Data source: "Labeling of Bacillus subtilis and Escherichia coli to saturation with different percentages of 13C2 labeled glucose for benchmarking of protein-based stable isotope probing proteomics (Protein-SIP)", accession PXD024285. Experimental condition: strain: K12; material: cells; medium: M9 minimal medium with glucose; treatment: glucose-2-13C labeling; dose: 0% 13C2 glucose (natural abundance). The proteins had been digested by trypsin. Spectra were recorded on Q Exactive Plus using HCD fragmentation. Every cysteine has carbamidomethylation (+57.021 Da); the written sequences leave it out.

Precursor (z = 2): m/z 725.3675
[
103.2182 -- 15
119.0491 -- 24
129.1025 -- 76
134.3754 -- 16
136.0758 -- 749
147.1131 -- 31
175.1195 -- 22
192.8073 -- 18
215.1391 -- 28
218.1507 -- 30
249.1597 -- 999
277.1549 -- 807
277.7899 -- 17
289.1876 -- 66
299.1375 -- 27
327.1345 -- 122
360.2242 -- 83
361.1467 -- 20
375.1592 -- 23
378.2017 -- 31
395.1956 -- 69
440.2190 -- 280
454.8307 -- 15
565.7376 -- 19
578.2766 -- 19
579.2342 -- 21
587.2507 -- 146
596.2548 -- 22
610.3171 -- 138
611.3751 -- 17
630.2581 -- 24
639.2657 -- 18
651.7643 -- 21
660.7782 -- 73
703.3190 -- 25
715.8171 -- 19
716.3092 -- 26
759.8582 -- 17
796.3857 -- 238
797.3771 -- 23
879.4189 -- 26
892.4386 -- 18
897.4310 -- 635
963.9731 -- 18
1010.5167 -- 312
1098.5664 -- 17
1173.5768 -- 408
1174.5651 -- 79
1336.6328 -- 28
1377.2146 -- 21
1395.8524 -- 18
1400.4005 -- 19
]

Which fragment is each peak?
mz,ion
147.1131,y1 +K
218.1507,y2 +A
289.1876,y3 +A
360.2242,y4 +A
610.3171,y6 +SY
796.3857,y8 +AD
897.4310,y9 +T
1010.5167,y10 +I
1173.5768,y11 +Y
1336.6328,y12 +Y
277.1549,b2 +IY
440.2190,b3 +Y
129.1025,y1-H2O
879.4189,y9-H2O
249.1597,a2
215.1391,internal-IT
299.1375,internal-YY-CO
327.1345,internal-YY
378.2017,internal-YIT
136.0758,immonium Y

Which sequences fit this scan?
IYYITADSYAAAK
Posterior probability: 99%